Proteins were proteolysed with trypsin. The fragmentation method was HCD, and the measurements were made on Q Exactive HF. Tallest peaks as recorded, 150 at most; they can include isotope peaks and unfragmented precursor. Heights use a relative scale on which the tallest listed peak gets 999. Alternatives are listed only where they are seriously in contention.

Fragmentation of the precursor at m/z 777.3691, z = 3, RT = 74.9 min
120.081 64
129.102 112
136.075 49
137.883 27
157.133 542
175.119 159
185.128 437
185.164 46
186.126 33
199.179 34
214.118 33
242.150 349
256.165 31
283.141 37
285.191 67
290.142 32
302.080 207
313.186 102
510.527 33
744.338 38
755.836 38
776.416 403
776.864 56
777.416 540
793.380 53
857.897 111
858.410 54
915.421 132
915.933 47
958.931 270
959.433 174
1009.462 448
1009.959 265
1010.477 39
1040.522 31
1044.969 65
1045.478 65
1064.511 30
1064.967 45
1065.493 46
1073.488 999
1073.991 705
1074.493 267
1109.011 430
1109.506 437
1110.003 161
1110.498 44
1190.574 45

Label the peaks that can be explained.
175.119 y1 +R; 290.142 y2 +D; 793.380 y12²⁺; 857.897 y13²⁺ +E; 915.421 y14²⁺ +D; 958.931 y15²⁺ +S; 1009.462 y16²⁺ +T; 1044.969 y17²⁺ +A; 1073.488 y18²⁺ +G; 1109.011 y19²⁺ +A; 185.128 b2 +IA; 242.150 b3 +G; 313.186 b4 +A; 858.410 b9; 744.338 y6-H2O; 1064.967 y18-NH3²⁺; 157.133 a2; 285.191 a4; 136.075 immonium Y; 959.433 y15²⁺+i; 1009.959 y16²⁺+i; 1045.478 y17²⁺+i; 1073.991 y18²⁺+i; 1074.493 y18²⁺+2i; 1109.506 y19²⁺+i; 1110.003 y19²⁺+2i; 1110.498 y19²⁺+3i

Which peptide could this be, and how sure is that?
IAGATSDEIYRDYLQTNEDR
Reliability: 0.99
Other contenders: none

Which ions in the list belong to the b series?
b2, b3, b4 and b9.

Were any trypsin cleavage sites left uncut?
No cut occurred after R11, so the count is 1.

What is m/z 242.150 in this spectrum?
m/z 242.150 represents b3, namely the first 3 residues (IAG), charge 1+.

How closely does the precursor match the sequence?
Theoretical m/z 777.3680; mass error +1.4 ppm.